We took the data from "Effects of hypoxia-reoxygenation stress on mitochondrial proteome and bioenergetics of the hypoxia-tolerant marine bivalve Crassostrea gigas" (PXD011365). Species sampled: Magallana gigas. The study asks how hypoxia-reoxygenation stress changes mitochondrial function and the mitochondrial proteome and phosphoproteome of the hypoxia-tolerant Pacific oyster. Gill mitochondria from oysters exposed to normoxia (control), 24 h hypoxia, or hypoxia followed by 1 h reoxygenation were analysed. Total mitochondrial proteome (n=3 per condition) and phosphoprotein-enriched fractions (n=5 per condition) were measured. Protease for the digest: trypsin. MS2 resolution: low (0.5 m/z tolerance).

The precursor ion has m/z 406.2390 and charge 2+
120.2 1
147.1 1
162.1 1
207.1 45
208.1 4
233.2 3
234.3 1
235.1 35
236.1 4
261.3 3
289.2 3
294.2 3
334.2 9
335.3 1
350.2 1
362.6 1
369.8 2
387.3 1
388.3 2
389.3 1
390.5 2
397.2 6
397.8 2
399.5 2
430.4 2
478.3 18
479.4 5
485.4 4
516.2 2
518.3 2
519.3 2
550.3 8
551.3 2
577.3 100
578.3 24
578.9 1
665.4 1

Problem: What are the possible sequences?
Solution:
* SFVALFK, almost certain, 98%

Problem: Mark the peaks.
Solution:
577.3 → y5
207.1 → a2
235.1 → b2
578.3 → y5 M+1
478.3 → y4
334.2 → b3
397.2 → parent-H2O^2+
479.4 → y4 M+1
294.2 → y2
289.2 → y5^2+
518.3 → b5

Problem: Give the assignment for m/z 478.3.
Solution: m/z 478.3 represents y4, namely the last 4 residues (ALFK), charge 1+.

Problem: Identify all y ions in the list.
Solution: y2, y4 and y5.